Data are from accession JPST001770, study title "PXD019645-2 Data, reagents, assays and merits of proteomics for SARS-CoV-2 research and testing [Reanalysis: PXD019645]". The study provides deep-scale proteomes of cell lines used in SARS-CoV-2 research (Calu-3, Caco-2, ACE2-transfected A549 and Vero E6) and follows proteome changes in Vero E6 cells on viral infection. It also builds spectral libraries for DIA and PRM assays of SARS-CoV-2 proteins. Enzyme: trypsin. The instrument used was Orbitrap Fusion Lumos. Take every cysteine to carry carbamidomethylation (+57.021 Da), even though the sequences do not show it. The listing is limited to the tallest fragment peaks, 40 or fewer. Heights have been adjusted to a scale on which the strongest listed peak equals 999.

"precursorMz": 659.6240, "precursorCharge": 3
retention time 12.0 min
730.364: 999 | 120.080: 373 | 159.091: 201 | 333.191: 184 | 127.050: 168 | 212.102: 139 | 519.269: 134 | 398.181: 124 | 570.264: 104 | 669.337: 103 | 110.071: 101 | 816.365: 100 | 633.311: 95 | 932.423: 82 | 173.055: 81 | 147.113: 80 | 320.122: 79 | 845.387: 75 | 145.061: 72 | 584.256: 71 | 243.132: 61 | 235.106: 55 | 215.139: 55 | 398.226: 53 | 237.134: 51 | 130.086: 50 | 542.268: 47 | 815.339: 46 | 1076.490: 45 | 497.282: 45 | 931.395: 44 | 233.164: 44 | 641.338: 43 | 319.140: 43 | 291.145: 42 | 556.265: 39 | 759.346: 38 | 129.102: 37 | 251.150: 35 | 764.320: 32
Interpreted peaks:
147.113,y1
333.191,y2
519.269,y3
633.311,y4
730.364,y5
845.387,y6
932.423,y7
173.055,b2
320.122,b3
570.264,b5
669.337,b6
816.365,b7
931.395,b8
129.102,y1-H2O
130.086,y1-NH3
764.320,y12-NH3++
145.061,a2
542.268,a5
641.338,a6
212.102,int(PN)
237.134,int(HV)
251.150,int(IH)
398.181,int(PNW)
497.282,int(FIHV)
584.256,int(PNWW)
110.071,imm(H)
120.080,imm(F)
159.091,imm(W)
Candidate: GDFIHVM[Oxidation]DNSDPNWWK, confident, 99%
Mods: oxidation on M7; Monoisotopic mass: 1975.8523 Da; Precursor mass error: -1.1 ppm; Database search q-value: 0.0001; Neutral mass: 1975.850 Da; Stretches of unproven order: G1-D2, I4-H5